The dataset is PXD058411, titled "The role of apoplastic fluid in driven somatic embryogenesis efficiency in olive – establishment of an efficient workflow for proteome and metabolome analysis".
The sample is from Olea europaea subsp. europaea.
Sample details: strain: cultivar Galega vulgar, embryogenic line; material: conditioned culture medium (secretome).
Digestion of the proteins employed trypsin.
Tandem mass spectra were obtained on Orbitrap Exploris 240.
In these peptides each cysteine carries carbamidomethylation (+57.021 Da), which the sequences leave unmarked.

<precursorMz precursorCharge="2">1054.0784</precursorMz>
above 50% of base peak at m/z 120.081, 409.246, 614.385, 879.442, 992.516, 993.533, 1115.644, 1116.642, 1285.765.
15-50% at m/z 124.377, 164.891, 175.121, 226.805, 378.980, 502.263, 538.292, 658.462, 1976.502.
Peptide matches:
1. (pyro)-QALLEFHGIPIYQPLSGLK (0.90)
Elemental formula: C101H155N23O26
Theoretical neutral mass: 2106.1514 Da
Cleavages seen: 6 of 18
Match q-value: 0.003
Observed mass: 2106.142 Da
Assignments:
y6: 614.385
y10: 1115.644
y12: 1285.765
b4: 409.246
b5: 538.292
b8: 879.442
b9: 992.516
imm F: 120.081
y10+i: 1116.642